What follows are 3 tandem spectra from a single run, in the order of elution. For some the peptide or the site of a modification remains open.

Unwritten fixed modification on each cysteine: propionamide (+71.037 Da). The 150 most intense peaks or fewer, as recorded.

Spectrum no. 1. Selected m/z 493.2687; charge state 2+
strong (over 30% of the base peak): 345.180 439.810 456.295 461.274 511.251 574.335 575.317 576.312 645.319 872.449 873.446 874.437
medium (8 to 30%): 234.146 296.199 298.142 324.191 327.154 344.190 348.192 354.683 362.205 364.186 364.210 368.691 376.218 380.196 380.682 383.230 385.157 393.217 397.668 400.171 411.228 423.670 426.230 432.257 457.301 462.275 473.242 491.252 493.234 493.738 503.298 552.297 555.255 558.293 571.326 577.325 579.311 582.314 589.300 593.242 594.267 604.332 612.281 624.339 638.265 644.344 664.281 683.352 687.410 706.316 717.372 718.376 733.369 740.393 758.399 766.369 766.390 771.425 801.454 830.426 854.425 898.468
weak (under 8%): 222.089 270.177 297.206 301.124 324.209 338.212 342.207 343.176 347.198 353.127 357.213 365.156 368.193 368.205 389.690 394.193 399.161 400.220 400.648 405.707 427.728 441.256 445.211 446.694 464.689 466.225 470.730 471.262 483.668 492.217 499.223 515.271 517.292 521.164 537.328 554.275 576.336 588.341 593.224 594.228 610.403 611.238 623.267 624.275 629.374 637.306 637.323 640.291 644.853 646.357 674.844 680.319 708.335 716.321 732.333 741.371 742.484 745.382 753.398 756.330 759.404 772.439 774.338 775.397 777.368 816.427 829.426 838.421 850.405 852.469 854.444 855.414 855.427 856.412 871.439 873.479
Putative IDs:
  LDLS[-18.0106]NVQSK, probability 0.80
  LD[-18.0106]LSNVQSK, probability 0.10
Assigned peaks (top candidate): 234.146: y2; 298.142: int. DLS[-18.0106]; 324.191: b3-H2O; 342.207: b3; 344.190: y3-H2O; 345.180: y3-NH3; 362.205: y3; 383.230: a4; 393.217: b4-H2O; 411.228: b4; 427.728: y8-H2O(2+); 461.274: y4; 462.275: y4+i; 558.293: y5-NH3; 575.317: y5; 624.339: b6; 644.344: y6; 740.393: y7-NH3; 854.444: y8-H2O; 855.414: y8-NH3; 856.412: y8-NH3+i; 872.449: y8; 873.446: y8+i

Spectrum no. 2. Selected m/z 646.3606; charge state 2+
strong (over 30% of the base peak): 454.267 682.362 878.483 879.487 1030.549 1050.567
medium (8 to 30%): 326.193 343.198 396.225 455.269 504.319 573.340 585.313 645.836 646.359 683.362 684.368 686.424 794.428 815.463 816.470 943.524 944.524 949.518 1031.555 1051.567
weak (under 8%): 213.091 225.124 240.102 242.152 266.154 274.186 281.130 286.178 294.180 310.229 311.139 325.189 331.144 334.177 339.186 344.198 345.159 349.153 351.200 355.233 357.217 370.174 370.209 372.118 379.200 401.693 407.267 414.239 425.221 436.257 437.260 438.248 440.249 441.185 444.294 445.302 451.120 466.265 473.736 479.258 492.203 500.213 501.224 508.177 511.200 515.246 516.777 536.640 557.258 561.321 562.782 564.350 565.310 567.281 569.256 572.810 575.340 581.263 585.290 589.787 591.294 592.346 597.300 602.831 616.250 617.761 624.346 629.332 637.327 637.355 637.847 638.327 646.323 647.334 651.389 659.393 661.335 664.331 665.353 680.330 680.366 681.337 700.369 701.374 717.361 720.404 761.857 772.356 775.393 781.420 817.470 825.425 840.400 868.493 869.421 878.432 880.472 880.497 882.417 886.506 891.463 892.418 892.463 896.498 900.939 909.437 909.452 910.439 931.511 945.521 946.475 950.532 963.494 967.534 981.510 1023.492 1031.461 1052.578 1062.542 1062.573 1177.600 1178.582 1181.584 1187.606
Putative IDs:
  LQTAPVPMPD[-18.0106]LK, probability 0.80
Assigned peaks: 225.124: b2-NH3; 242.152: b2; 294.180: int. PVP; 325.189: b3-H2O; 343.198: b3; 357.217: y3; 396.225: b4-H2O; 414.239: b4; 425.221: int. PVPM; 436.257: y4-H2O; 437.260: y4-H2O+i; 454.267: y4; 455.269: y4+i; 466.265: y9-H2O(2+); 516.777: y10-H2O(2+); 585.313: y5; 592.346: b6-H2O; 637.355: parent-H2O(2+); 637.847: parent-NH3(2+); 646.359: parent(2+); 682.362: y6; 683.362: y6+i; 684.368: y6+2i; 781.420: y7; 878.483: y8; 879.487: y8+i; 880.497: y8+2i; 931.511: y9-H2O; 949.518: y9; 1050.567: y10; 1051.567: y10+i; 1052.578: y10+2i

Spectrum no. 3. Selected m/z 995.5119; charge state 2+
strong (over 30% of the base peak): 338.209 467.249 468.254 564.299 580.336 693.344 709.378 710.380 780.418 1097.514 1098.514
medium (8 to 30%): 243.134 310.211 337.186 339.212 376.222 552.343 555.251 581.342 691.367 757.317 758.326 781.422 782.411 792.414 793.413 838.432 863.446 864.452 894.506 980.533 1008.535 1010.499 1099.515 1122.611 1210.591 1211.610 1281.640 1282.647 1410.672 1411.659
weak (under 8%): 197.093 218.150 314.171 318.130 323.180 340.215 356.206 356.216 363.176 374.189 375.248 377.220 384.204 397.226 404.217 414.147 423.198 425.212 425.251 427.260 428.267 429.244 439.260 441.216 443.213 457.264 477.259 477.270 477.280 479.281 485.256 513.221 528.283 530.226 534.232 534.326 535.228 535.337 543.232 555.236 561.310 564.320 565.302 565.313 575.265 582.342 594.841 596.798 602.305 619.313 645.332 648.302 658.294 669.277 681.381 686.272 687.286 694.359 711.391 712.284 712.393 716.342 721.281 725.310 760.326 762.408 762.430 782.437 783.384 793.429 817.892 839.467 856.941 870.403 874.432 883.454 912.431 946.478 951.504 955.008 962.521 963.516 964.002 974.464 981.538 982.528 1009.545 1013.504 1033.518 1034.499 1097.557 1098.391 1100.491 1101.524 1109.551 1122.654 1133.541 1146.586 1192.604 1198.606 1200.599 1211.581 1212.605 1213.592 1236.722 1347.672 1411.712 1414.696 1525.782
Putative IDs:
  ELLE[-18.0106]LEALSM[+15.9949]AVESTGTAK, probability 0.50
  ELLELE[-18.0106]ALSM[+15.9949]AVESTGTAK, probability 0.35
Assigned peaks (top candidate): 218.150: y2; 243.134: b2; 314.171: int. LEA; 318.130: int. EST; 338.209: b3-H2O; 339.212: b3-H2O+i; 340.215: b3-H2O+2i; 356.216: b3; 376.222: y4; 467.249: b4; 468.254: b4+i; 477.270: y5; 552.343: a5; 564.299: y6; 565.302: y6+i; 580.336: b5; 581.342: b5+i; 582.342: b5+2i; 596.798: y12-H2O(2+); 681.381: a6; 691.367: b6-H2O; 693.344: y7; 709.378: b6; 710.380: b6+i; 762.408: b7-H2O; 780.418: b7; 781.422: b7+i; 792.414: y8; 793.413: y8+i; 817.892: y16(2+); 863.446: y9; 864.452: y9+i; 874.432: y17(2+); 962.521: b9-H2O; 963.516: b9-H2O+i; 980.533: b9; 981.538: b9+i; 1010.499: y10; 1033.518: y11-CH4SO; 1097.514: y11; 1098.514: y11+i; 1099.515: y11+2i; 1109.551: b10-H2O; 1192.604: y12-H2O; 1198.606: b11; 1210.591: y12; 1281.640: y13; 1282.647: y13+i; 1410.672: y14

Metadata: The sample is from Homo sapiens. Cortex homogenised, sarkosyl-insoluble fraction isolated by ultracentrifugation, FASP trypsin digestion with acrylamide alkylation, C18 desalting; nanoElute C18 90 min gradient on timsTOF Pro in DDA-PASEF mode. The sample: material: cerebral cortex; clinical group: Alzheimer disease; extract: sarkosyl-insoluble fraction. The sample was digested using trypsin. The instrument was timsTOF Pro.